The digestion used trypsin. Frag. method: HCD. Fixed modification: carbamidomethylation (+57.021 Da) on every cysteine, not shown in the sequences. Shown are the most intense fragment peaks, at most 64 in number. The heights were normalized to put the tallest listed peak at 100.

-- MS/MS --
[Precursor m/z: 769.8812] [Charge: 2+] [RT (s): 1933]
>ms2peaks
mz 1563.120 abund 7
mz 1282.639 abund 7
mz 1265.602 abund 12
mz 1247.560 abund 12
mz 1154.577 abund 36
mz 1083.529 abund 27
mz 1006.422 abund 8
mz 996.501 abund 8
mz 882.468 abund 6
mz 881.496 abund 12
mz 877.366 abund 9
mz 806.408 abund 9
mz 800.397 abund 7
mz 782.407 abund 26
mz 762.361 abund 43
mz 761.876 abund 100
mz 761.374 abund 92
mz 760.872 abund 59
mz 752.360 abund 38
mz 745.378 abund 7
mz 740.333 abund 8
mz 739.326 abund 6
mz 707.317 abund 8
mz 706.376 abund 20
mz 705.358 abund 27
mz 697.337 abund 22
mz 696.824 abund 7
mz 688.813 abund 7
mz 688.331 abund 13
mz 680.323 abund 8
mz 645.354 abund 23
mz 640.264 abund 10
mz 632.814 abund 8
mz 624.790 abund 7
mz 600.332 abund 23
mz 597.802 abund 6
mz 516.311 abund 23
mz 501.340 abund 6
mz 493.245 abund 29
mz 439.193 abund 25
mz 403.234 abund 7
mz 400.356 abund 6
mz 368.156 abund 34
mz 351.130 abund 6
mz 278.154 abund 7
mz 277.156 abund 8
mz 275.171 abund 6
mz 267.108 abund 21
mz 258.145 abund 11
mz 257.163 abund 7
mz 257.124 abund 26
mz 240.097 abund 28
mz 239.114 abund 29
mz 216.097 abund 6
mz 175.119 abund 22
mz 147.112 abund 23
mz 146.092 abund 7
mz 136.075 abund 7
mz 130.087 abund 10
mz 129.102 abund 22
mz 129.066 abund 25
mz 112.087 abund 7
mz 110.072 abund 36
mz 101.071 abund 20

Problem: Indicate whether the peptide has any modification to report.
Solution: The answer is no.

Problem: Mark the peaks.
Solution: a1 101.07, imm. H 110.07, y1-H2O 129.10, y1-NH3 130.09, y1 147.11, b2-H2O 239.11, b2-NH3 240.10, b2 257.12, y2-NH3 258.15, internal-HE 267.11, y2 275.17, b3-NH3 368.16, y3 403.23, b4-NH3 439.19, y4 516.31, y11-H2O²⁺ 632.81, b6-H2O 640.26, y5 645.35, b12²⁺ 696.82, y12-NH3²⁺ 697.34, b7-H2O 739.33, b7-NH3 740.33, prec-H2O²⁺ 760.87, prec-NH3²⁺ 761.37, prec-NH3²⁺ isotope 761.88, y6 782.41, b8-NH3 877.37, y7 881.50, y8 996.50, b9-NH3 1006.42, y9 1083.53, y10 1154.58, b11-NH3 1247.56, y11-NH3 1265.60, y11 1282.64

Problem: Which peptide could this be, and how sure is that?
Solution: QQQASDVHELQQK (prob. 99%)